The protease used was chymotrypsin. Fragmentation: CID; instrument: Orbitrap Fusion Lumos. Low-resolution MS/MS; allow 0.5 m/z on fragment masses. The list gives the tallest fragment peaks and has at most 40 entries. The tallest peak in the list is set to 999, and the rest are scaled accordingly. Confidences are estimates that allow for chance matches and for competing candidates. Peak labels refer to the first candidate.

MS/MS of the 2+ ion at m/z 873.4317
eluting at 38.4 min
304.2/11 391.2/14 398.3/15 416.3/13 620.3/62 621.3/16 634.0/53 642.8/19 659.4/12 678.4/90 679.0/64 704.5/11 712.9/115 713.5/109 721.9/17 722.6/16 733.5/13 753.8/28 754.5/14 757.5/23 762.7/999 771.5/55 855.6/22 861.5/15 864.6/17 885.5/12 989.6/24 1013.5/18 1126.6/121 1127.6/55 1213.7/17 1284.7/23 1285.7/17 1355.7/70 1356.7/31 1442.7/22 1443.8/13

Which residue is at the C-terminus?
Tryptophan [W].

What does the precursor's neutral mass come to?
Neutral mass = 2 × (m/z − 1.00728) = 1744.849 Da.

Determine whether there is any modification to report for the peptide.
No.

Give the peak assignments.
mz,ion
304.2,y2
620.3,y6
989.6,y9
757.5,b6
1013.5,b8
1126.6,b9
1213.7,b10
1284.7,b11
1355.7,b12
1442.7,b13
621.3,y6 isotope
1127.6,b9 isotope
1285.7,b11 isotope
1356.7,b12 isotope
1443.8,b13 isotope

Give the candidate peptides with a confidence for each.
  QLQQQMQQISAASVW: 99%